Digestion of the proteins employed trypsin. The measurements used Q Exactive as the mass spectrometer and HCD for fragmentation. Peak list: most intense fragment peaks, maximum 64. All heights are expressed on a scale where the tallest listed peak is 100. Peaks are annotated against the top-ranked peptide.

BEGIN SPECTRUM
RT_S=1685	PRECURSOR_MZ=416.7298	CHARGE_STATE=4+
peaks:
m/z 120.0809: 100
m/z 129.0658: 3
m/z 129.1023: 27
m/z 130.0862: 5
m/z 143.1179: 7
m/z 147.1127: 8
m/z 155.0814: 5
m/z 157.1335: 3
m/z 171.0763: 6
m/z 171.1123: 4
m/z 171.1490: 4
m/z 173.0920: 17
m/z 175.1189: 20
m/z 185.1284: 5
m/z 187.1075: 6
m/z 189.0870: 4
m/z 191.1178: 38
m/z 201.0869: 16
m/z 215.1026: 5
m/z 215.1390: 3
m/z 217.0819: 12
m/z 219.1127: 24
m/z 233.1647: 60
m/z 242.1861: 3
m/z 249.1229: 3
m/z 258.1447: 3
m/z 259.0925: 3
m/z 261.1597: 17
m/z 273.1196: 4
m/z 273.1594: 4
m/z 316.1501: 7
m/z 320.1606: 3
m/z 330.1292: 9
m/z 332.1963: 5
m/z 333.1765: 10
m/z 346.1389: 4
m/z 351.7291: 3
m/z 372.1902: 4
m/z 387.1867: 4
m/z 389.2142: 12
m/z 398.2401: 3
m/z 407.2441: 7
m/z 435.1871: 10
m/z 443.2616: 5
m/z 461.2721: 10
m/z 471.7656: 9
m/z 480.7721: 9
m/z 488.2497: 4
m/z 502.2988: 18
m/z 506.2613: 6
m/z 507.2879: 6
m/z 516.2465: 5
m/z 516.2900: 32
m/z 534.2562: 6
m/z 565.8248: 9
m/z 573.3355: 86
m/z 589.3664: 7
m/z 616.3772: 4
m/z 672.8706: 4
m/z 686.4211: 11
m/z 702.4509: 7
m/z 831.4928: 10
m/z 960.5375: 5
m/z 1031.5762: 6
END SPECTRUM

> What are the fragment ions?
147.1127 y1 +K, 333.1765 y3 +GE, 461.2721 y4 +K, 589.3664 y5 +K, 702.4509 y6 +L, 351.7291 y6(2+), 831.4928 y7 +E, 960.5375 y8 +E, 480.7721 y8(2+), 1031.5762 y9 +A, 516.2900 y9(2+), 565.8248 y10(2+) +V, 672.8706 y12(2+) +DV, 219.1127 b2 +AF, 320.1606 b3 +T, 435.1871 b4 +D, 534.2562 b5 +V, 129.1023 y1-18, 130.0862 y1-17, 258.1447 y2-18, 316.1501 y3-17, 443.2616 y4-18, 407.2441 y7-18(2+), 471.7656 y8-18(2+), 507.2879 y9-18(2+), 516.2465 b5-18, 191.1178 a2, 506.2613 a5, 143.1179 internal VA-28, 171.1123 internal VA, 173.0920 internal AE-28, 187.1075 internal DV-28, 189.0870 internal TD-28, 201.0869 internal AE, 215.1026 internal DV, 217.0819 internal TD, 242.1861 internal LK, 249.1229 internal FT, 259.0925 internal EE, 330.1292 internal AEE, 120.0809 Imm-F

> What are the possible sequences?
AFTDVVAEELKKGEK
Certainty: firm

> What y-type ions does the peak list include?
y1, y3, y4, y5, y6, y7, y8, y9, y10 and y12.